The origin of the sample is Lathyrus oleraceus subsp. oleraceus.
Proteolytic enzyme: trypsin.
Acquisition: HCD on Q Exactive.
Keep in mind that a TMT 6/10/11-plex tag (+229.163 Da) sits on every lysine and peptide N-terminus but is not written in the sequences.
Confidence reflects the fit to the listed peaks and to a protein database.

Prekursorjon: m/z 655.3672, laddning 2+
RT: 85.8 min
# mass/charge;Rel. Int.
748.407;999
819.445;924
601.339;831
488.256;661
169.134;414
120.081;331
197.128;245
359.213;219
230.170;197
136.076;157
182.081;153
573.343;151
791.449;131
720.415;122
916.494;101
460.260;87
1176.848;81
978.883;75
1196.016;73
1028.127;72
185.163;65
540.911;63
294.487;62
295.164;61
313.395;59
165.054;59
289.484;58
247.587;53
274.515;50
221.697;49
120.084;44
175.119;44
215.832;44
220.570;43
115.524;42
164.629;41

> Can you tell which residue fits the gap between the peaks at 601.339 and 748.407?
gap=147.068; residue=phenylalanine (F); residue mass=147.068

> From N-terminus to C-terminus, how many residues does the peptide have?
The peptide is 9 residues long.

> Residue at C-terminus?
Tyrosine, i.e. Y.

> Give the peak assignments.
{"y1+": 182.081, "y2+": 295.164, "b1+": 359.213, "b2+": 488.256, "b3+": 601.339, "b4+": 748.407, "b5+": 819.445, "b6+": 916.494, "a2+": 460.260, "a3+": 573.343, "a4+": 720.415, "a5+": 791.449, "internal PV-CO": 169.134, "internal PV": 197.128, "immonium F": 120.081, "immonium Y": 136.076, "tag ion": 230.170}

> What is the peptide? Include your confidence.
EELFAPVLY
Estimated confidence: 99%
Runners-up: nothing close

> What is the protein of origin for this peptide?
Aldehyde dehydrogenase family 7 member A1 (P25795, Pisum sativum), residues 395 to 403 (other genes whose proteins hold it: 1).

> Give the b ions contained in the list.
b1, b2, b3, b4, b5 and b6.

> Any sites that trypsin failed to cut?
No.

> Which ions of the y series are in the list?
y1 and y2.